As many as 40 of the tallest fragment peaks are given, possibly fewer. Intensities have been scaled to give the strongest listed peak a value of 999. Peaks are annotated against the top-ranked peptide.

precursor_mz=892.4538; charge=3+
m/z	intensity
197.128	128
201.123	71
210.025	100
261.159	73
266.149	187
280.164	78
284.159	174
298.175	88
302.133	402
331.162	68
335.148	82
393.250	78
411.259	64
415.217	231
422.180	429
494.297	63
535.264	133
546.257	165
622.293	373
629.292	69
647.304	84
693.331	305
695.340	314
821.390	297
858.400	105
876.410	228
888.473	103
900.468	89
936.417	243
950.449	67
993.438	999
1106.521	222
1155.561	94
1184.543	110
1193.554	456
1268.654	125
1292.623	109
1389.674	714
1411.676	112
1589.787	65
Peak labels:
335.148	y2 +C(+57.02)R
422.180	y3 +S
535.264	y4 +I
622.293	y5 +S
693.331	y6 +A
821.390	y7 +Q
936.417	y8 +D
993.438	y9 +G
1106.521	y10 +L
1193.554	y11 +S
1292.623	y12 +V
1389.674	y13 +P
695.340	y13(2+)
1589.787	y15 +SL
900.468	y17(2+) +PL
302.133	b3 +SDV
415.217	b4 +L
546.257	b5 +M
647.304	b6 +T
876.410	b8 +QT
629.292	b6-H2O
858.400	b8-H2O
1155.561	b11-H2O
1268.654	b12-H2O
197.128	int PV
201.123	int LS
266.149	int PVS-H2O
280.164	int PLS-H2O
284.159	int PVS
298.175	int PLS
331.162	int TQT
411.259	int PLSL
Possible identities:
  SDVLMTQTPLSLPVSLGDQASISC(+57.02)R	very high, 99%
Modified residues: carbamidomethylation on C24 | Molecular formula: C112H191N31O40S2 | Calculated monoisotopic mass: 2674.3306 Da | Error: +3.3 ppm | Backbone bonds with an ion: 18 of 24 | Neutral mass: 2674.340 Da | Cleavage: one end was not made by the enzyme | Order not shown by the fragments: S1-V3, Q7-T8, P9-L10, S11-L12, C24-R25

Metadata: Species listed for the study: Homo sapiens and Mus musculus. The enzyme used for digestion was trypsin. MS instrument: Q Exactive.